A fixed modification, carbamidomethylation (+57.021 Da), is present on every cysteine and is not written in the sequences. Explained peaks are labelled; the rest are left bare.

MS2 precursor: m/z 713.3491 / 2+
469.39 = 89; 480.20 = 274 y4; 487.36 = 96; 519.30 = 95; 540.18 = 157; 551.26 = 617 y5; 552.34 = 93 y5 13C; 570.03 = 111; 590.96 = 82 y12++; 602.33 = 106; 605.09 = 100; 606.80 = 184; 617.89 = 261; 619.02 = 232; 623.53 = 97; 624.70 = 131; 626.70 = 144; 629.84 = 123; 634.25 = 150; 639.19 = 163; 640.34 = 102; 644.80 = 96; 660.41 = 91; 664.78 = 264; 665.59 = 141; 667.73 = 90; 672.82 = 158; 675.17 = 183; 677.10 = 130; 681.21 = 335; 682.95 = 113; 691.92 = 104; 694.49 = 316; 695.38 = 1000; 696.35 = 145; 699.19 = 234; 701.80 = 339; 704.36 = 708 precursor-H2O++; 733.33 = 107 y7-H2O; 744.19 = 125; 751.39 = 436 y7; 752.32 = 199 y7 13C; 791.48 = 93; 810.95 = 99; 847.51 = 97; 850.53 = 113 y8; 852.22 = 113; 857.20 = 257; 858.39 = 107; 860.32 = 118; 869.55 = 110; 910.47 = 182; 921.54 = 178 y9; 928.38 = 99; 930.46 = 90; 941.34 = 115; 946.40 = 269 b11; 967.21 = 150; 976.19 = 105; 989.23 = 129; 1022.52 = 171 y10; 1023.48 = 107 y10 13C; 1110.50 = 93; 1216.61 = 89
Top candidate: SSAASTAVSIADAM(ox)K
ID confidence: 0.99
Modified residues: oxidation on M14; Elemental formula: C57H100N16O24S; Calculated mass: 1424.6817 Da; Error: +1.4 ppm; Explained intensity: 29%; Backbone bonds with an ion: 7 of 14; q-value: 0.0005; Source protein: malate dehydrogenase (NADP(+)) (KP509_19G013200, A0A8T2SM15); Location: 348-362; Neutral mass: 1424.684 Da; Stretches of unproven order: S1-A3, A4-S5, S9-I10, D12-K15

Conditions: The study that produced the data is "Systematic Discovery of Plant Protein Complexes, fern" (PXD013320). The sample comes from Ceratopteris richardii. Experimental condition: run type: fraction series; material: frond extract; extract: native extract, size exclusion chromatography. The digesting enzyme was trypsin. Spectra from Orbitrap Fusion. Fragments were measured at unit resolution, so match them within 0.5 m/z.